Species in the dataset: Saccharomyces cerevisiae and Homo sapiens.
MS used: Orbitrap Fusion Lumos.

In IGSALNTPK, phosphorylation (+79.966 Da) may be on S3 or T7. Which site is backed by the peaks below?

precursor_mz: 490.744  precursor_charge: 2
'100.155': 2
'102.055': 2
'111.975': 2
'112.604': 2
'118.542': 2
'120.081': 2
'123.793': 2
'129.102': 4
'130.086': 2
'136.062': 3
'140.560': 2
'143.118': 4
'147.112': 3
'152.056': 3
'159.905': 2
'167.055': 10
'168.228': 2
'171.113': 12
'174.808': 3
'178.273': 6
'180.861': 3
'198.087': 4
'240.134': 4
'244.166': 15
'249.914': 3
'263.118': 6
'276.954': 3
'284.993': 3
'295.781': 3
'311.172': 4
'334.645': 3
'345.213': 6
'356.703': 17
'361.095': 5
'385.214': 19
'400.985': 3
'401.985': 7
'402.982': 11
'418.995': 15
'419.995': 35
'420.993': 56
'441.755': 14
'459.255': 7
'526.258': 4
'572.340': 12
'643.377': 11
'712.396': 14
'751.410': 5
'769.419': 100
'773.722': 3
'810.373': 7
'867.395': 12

S3 is the site: IGS[Phospho]ALNTPK. y(4) at 459.255, y(5) at 572.340 and y(6) at 643.377 can be explained by S3 but not by T7.

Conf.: 0.99
Labelled peaks: y(1)-H2O (129.102) | y(1)-NH3 (130.086) | a(2) (143.118) | y(1) (147.112) | b(2) (171.113) | b(3)-H3PO4 (240.134) | y(2) (244.166) | b(4)-H3PO4 (311.172) | y(3) (345.213) | y(7)-H3PO4++ (356.703) | y(8)-H3PO4++ (385.214) | p-H3PO4++ (441.755) | y(4) (459.255) | y(5) (572.340) | y(6) (643.377) | y(7)-H3PO4 (712.396) | y(8)-H3PO4 (769.419) | y(7) (810.373) | y(8) (867.395)